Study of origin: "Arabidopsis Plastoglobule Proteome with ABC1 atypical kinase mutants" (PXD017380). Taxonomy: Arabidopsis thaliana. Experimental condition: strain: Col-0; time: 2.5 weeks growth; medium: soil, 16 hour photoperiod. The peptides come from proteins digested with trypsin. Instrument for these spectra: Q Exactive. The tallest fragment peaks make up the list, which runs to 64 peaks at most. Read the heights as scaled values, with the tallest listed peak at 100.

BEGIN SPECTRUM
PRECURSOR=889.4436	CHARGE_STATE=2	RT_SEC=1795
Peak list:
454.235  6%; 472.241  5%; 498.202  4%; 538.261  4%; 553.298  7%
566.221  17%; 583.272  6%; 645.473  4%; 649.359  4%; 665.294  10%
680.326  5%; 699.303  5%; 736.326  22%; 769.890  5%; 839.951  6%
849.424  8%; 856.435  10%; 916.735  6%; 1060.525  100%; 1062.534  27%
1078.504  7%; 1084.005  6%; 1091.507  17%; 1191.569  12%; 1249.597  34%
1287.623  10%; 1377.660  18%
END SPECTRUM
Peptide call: LSTVQSANQIAVC(+57.02)SDGK
Probability correct: 0.90
Not ruled out: none
PTMs: carbamidomethylation on C13
Molecular formula: C72H124N22O28S
Precursor mass error: +2.8 ppm
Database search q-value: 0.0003
Matched peaks: 566.221 (y5), 665.294 (y6), 680.326 (y13-H2O++), 736.326 (y7), 849.424 (y8), 1091.507 (y10), 1249.597 (y12), 1377.660 (y13)